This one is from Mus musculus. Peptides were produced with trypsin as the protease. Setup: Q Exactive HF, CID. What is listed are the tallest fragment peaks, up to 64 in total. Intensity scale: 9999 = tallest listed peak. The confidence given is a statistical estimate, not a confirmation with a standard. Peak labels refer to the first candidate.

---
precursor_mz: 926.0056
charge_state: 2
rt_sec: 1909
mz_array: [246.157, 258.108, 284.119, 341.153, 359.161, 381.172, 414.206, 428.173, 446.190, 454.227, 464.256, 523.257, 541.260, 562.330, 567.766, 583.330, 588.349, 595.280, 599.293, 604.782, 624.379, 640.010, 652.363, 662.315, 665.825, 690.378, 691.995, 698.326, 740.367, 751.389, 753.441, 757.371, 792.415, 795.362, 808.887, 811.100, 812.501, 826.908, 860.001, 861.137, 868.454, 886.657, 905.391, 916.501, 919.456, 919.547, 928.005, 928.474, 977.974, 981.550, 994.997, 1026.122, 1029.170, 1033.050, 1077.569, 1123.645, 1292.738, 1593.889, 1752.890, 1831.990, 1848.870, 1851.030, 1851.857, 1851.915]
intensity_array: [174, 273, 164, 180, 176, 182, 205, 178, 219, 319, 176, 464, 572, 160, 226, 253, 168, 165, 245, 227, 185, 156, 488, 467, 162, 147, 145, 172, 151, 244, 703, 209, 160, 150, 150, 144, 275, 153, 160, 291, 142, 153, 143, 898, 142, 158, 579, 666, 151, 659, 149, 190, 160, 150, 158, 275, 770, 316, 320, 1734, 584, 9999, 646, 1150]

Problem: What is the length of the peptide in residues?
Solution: 17 residues long.

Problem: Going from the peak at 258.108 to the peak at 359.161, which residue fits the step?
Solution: Difference 101.053, in line with threonine (T) (residue mass 101.048).

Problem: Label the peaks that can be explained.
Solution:
ion	m/z
y2 +AR	246.157
y5 +HSI	583.330
y7 +GL	753.441
y8 +N[Deamidated]	868.454
y9 +I	981.550
y12 +PTI	1292.738
y13^2+ +S	690.378
y15 +TL	1593.889
b2 +EQ	258.108
b3 +T	359.161
b7	757.371
b4-H2O	454.227
b5-H2O	541.260

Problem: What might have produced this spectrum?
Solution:
1. EQTLSPTIIN[Deamidated]GLHSIAR: secure